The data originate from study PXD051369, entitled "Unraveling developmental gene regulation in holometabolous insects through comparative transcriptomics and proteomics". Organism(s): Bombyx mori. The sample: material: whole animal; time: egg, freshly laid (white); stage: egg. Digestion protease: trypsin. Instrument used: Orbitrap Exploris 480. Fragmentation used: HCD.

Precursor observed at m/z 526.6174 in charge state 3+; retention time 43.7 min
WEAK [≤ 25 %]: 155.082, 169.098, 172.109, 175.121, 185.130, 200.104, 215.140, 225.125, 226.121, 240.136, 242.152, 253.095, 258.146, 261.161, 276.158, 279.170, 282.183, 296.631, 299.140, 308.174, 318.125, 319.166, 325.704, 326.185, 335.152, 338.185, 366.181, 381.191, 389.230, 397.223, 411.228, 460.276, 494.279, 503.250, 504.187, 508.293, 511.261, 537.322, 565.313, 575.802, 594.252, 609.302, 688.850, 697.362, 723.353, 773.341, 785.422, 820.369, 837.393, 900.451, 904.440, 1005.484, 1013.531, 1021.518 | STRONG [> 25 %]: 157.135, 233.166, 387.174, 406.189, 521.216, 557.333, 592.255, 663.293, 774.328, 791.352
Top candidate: AIKDHLDNNPALEK (99%)
Modifications: none
Molecular formula: C68H112N20O23
Calculated monoisotopic mass: 1576.8209 Da
Error: +6.0 ppm
Bond coverage: 8 of 13
Measured neutral mass: 1576.830 Da
Order not fixed by the main ion series: A1-I2, K3-D4, A11-L12, E13-K14
Peak labels: 157.135 (a2), 557.333 (y5), 258.146 (y2-H2O), 697.362 (y12^2), 276.158 (y2), 565.313 (b5), 900.451 (y8), 185.130 (b2), 279.170 (y5^2), 511.261 (b9^2), 460.276 (y4), 411.228 (b4-NH3), 1021.518 (b9), 282.183 (int(PAL)), 785.422 (y7), 494.279 (int(IKDH)), 1013.531 (y9), 537.322 (a5), 688.850 (y12-NH3^2), 575.802 (y10^2), 366.181 (int(DHL)), 381.191 (int(KDH))